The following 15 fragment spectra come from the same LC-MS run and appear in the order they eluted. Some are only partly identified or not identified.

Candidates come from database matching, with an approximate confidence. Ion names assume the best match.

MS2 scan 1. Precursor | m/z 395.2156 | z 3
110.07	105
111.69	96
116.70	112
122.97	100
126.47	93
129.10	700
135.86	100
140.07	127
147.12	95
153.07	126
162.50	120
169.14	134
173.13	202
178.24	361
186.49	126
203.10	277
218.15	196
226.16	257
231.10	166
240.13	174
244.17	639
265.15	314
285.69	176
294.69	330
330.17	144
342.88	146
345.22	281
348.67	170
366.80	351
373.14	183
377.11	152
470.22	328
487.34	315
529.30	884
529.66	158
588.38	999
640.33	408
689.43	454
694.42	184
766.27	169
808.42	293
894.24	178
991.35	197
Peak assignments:
m/z 244.17: y2 +PK
m/z 529.30: y5 +PST
m/z 265.15: y5^2+
m/z 231.10: b2 +TE
m/z 129.10: y1-18
m/z 226.16: y2-18
m/z 640.33: y6-17
m/z 808.42: y8-17
m/z 203.10: a2
First choice: TEKPAQPSTPK (strong)

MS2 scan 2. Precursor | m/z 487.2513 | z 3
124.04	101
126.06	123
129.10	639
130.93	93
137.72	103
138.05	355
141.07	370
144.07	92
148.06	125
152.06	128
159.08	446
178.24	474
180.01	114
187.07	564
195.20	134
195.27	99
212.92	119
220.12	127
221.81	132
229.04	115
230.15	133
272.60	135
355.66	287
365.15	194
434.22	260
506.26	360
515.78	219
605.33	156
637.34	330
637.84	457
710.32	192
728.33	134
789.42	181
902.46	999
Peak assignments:
m/z 506.26: y5
m/z 605.33: y6 +V
m/z 902.46: y9 +PAE
m/z 515.78: y10^2+ +K
m/z 637.34: y13^2+ +AAT
m/z 187.07: b2 +GE
m/z 129.10: y1-18
m/z 159.08: a2
m/z 637.84: y13^2+ M+1
First choice: GEAATKPAEVSASNK (strong)

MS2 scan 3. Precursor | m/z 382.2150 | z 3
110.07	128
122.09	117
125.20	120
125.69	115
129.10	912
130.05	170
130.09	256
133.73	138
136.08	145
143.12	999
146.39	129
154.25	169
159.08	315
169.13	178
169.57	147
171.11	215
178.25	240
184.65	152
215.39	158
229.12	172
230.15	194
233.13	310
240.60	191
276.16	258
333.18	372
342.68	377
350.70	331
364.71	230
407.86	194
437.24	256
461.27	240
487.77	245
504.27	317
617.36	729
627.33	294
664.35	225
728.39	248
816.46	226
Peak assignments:
m/z 276.16: y2 +EK
m/z 333.18: y3 +G
m/z 461.27: y4 +K
m/z 617.36: y6 +GV
m/z 816.46: y8 +AQ
m/z 437.24: y9^2+ +G
m/z 487.77: y10^2+ +T
m/z 171.11: b2 +GL
m/z 129.10: y1-18
m/z 130.09: y1-17
m/z 728.39: y7-17
m/z 364.71: y7-17^2+
m/z 143.12: a2
m/z 159.08: int. TG
First choice: GLTGAQGVKGEK (very strong)

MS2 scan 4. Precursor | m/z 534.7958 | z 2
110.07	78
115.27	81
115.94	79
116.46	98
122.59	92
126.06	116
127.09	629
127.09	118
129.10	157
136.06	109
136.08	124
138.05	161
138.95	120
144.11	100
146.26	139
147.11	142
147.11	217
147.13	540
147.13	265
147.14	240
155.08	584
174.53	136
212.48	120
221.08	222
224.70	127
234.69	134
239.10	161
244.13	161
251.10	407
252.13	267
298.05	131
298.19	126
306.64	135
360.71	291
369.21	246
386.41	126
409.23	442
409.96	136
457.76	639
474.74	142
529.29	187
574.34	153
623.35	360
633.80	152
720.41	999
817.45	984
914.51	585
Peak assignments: none made
First choice: not identified

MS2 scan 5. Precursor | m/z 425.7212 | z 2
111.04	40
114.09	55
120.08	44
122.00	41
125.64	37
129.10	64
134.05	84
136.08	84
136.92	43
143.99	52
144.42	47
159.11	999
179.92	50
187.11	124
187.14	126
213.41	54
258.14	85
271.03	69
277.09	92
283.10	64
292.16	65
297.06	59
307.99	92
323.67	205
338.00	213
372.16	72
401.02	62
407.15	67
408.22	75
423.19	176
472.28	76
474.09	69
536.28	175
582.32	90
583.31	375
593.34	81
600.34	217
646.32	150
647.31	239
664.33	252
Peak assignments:
m/z 423.19: y3 +M(ox)EK
m/z 536.28: y4 +L
m/z 664.33: y5 +Q
m/z 187.11: b2 +SV
m/z 129.10: y1-18
m/z 258.14: y2-18
m/z 472.28: y4-64
m/z 600.34: y5-64
m/z 646.32: y5-18
m/z 647.31: y5-17
m/z 323.67: y5-18^2+
m/z 159.11: a2
m/z 277.09: int. M(ox)E
First choice: SVQLM(ox)EK (weak)

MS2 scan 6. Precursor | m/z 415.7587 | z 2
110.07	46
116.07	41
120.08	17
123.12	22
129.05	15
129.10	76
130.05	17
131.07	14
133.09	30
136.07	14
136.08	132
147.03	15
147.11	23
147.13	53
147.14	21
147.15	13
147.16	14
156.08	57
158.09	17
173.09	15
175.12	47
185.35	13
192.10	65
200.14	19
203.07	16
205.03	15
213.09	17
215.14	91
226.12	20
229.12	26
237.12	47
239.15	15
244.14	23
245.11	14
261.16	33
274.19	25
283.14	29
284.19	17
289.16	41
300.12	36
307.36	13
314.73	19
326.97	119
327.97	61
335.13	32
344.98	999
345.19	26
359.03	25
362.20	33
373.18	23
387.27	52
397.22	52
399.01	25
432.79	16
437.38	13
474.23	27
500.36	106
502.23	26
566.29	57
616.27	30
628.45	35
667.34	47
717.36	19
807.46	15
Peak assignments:
m/z 175.12: y1 +R
m/z 274.19: y2 +V
m/z 387.27: y3 +I
m/z 500.36: y4 +L
m/z 628.45: y5 +K
m/z 314.73: y5^2+
m/z 203.07: b2 +SD
m/z 158.09: y1-17
First choice: SDKLIVR (moderate)

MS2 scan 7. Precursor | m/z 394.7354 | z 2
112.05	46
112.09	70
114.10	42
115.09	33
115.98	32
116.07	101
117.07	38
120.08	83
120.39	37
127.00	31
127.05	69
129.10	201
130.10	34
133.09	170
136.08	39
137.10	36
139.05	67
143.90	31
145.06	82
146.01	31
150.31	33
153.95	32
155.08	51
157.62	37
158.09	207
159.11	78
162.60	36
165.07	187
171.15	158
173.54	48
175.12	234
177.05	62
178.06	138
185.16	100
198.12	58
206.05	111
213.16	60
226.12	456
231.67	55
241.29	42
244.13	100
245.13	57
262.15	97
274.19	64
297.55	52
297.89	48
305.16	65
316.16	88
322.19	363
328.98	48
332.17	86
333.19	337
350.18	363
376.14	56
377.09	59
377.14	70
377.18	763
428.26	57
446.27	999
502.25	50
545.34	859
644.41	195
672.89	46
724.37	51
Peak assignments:
m/z 175.12: y1 +R
m/z 262.15: y2 +S
m/z 333.19: y3 +A
m/z 446.27: y4 +L
m/z 545.34: y5 +V
m/z 644.41: y6 +V
m/z 145.06: b2 +GS
m/z 244.13: b3 +V
m/z 158.09: y1-17
m/z 245.13: y2-17
m/z 316.16: y3-17
m/z 428.26: y4-18
m/z 127.05: b2-18
m/z 226.12: b3-18
m/z 117.07: a2
m/z 185.16: int. VL-28
m/z 213.16: int. VL
m/z 112.09: immonium R-17
First choice: GSVVLASR (strong)

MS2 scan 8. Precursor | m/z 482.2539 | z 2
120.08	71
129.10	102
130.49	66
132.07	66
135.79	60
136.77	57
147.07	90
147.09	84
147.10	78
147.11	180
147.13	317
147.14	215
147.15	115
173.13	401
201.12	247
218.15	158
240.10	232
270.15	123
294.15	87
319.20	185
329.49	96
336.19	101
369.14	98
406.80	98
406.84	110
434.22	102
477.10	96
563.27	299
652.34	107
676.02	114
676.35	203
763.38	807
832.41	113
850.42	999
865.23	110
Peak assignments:
m/z 147.11: y1 +K
m/z 218.15: y2 +A
m/z 319.20: y3 +T
m/z 434.22: y4 +D
m/z 563.27: y5 +E
m/z 676.35: y6 +L
m/z 763.38: y7 +S
m/z 850.42: y8 +S
m/z 201.12: b2 +LS
m/z 129.10: y1-18
m/z 832.41: y8-18
m/z 270.15: b3-18
m/z 173.13: a2
First choice: LSSLEDTAK (very strong)

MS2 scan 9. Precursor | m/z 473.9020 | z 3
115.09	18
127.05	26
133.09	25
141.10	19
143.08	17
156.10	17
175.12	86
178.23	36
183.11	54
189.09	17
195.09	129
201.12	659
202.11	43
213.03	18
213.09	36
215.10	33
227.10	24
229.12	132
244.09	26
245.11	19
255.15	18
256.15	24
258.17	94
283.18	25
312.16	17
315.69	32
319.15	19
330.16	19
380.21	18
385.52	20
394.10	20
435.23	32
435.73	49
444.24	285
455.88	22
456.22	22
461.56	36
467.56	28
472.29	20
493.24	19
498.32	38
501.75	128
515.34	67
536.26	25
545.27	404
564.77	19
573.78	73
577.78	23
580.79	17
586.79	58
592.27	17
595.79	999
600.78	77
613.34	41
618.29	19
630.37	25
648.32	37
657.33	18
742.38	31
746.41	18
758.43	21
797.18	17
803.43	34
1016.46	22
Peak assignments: none made
First choice: no confident match

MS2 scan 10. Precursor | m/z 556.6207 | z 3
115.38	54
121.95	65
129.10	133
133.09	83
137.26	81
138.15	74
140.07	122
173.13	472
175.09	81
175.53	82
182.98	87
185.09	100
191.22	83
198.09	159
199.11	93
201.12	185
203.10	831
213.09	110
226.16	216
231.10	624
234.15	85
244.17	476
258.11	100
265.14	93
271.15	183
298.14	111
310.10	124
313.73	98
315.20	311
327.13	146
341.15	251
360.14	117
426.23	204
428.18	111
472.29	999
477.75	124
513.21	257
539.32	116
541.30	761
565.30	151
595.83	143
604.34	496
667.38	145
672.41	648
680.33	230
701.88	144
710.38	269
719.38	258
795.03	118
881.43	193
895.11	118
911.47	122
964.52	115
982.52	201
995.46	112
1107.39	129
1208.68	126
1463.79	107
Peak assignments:
m/z 244.17: y2 +PK
m/z 315.20: y3 +A
m/z 541.30: y5 +PE
m/z 271.15: y5^2+
m/z 982.52: y9
m/z 604.34: y11^2+ +PK
m/z 719.38: y13^2+ +ET
m/z 231.10: b2 +TE
m/z 360.14: b3 +E
m/z 129.10: y1-18
m/z 226.16: y2-18
m/z 426.23: y4-18
m/z 964.52: y9-18
m/z 595.83: y11-17^2+
m/z 710.38: y13-18^2+
m/z 213.09: b2-18
m/z 203.10: a2
m/z 199.11: int. TP
m/z 298.14: int. PEA
m/z 539.32: int. PKAEL
m/z 667.38: int. PKAELQ
First choice: TEETPKAELQPEAPK (very strong)

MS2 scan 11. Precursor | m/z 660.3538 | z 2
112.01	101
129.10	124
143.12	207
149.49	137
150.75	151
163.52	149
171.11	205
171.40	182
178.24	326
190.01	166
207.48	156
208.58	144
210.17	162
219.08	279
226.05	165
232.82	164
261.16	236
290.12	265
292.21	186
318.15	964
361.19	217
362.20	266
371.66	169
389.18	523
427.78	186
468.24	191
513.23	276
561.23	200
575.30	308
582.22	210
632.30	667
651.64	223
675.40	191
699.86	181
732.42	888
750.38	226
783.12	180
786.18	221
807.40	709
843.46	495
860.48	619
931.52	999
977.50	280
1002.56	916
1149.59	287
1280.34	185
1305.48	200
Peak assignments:
m/z 261.16: y2 +NK
m/z 362.20: y3 +T
m/z 675.40: y6 +SIL
m/z 732.42: y7 +G
m/z 860.48: y8 +Q
m/z 931.52: y9 +A
m/z 1002.56: y10 +A
m/z 1149.59: y11 +M(ox)
m/z 575.30: y11^2+
m/z 171.11: b2 +AV
m/z 318.15: b3 +M(ox)
m/z 389.18: b4 +A
m/z 129.10: y1-18
m/z 843.46: y8-17
m/z 143.12: a2
m/z 361.19: a4
m/z 219.08: int. M(ox)A
m/z 290.12: int. M(ox)AA
First choice: AVM(ox)AAQGSILTNK (very strong)

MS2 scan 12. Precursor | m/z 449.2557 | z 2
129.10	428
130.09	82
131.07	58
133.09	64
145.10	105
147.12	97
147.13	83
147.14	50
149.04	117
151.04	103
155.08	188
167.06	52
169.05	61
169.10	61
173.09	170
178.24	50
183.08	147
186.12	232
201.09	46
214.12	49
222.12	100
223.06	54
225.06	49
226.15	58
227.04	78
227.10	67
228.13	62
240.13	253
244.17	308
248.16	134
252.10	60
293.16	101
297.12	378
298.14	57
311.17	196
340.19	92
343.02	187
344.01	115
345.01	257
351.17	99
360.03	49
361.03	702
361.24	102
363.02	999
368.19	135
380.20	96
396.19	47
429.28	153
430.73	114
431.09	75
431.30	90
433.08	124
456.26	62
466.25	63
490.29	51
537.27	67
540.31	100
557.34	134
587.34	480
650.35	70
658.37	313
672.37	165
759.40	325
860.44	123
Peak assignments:
m/z 248.16: y2 +TK
m/z 361.24: y3 +L
m/z 490.29: y4 +E
m/z 587.34: y5 +P
m/z 658.37: y6 +A
m/z 240.13: b2 +(pyro)-QK
m/z 311.17: b3 +A
m/z 537.27: b5 +PE
m/z 650.35: b6 +L
m/z 129.10: y1-18
m/z 130.09: y1-17
m/z 222.12: b2-18
m/z 293.16: b3-18
m/z 298.14: int. APE
m/z 340.19: int. PEL
First choice: (pyro)-QKAPELTK (very strong)
Further peaks fit a co-eluting peptide: EANVATSDQGKPK/3 at m/z 448.90, with b2 201.09, y2 244.17, y4 429.28, y5 557.34, y6 672.37, y7 759.40, y8 860.44

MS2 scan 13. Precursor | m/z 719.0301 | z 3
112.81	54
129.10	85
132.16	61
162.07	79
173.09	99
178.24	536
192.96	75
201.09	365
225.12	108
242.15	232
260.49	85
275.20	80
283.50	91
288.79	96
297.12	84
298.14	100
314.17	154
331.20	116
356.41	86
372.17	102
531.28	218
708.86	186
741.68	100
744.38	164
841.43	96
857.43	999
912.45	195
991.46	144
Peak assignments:
m/z 531.28: y5
m/z 991.46: y9
m/z 708.86: y13^2+
m/z 744.38: y14^2+ +A
m/z 857.43: y16^2+ +PE
m/z 201.09: b2 +AE
m/z 314.17: b3 +L
m/z 129.10: y1-18
m/z 912.45: y17-18^2+
m/z 173.09: a2
m/z 242.15: int. LQ
m/z 298.14: int. PEA
First choice: AELQPEAPKTVETETPATDK (strong)

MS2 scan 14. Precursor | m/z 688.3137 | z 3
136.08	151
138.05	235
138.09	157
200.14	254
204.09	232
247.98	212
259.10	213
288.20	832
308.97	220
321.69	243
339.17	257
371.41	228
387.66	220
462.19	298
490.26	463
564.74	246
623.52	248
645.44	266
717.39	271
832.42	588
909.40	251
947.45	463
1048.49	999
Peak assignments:
m/z 288.20: y2 +IR
m/z 490.26: y4 +SD
m/z 717.39: y6 +NL
m/z 832.42: y7 +D
m/z 947.45: y8 +D
m/z 1048.49: y9 +T
m/z 909.40: y16-18^2+
m/z 339.17: b3-17
m/z 200.14: a2
First choice: QVQTNDNSQTDDNLSDIR (strong)

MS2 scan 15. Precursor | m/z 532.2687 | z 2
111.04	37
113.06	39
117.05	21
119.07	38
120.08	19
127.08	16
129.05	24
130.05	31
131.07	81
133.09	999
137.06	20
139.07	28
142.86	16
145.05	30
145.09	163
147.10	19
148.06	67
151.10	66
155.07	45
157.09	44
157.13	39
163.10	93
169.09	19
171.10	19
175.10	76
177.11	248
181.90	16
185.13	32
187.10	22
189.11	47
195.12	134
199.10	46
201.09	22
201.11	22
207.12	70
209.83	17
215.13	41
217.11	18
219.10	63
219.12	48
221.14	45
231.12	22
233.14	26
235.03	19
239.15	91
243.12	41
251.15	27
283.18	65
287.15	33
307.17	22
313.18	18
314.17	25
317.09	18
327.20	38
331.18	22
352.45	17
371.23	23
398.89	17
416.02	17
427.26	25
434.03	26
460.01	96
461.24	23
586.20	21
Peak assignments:
m/z 148.06: y1 +E
m/z 219.10: y2 +A
m/z 185.13: b2 +AI
m/z 314.17: b3 +E
m/z 427.26: b4 +L
m/z 130.05: y1-18
m/z 201.09: y2-18
m/z 157.13: a2
m/z 120.08: immonium F
First choice: AIELFAAEAE (strong)

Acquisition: organism=Streptococcus pneumoniae. Surface proteomics of 11 genetically diverse clinical Streptococcus pneumoniae strains, selected by pan-genome analysis, to find species-specific protein and peptide biomarkers for diagnostics and treatment targets. Each strain was surface-shaved with trypsin in three biological replicates and analysed by label-free LC-MS/MS. Sample details: strain: CCUG 17113; material: intact cells (surface-shaved peptides); medium: Columbia agar with 5% horse blood; time: 18 h (stationary phase); extract: trypsin surface shaving; method: Orbitrap Fusion Lumos, DDA. Peptides were generated by digestion with trypsin.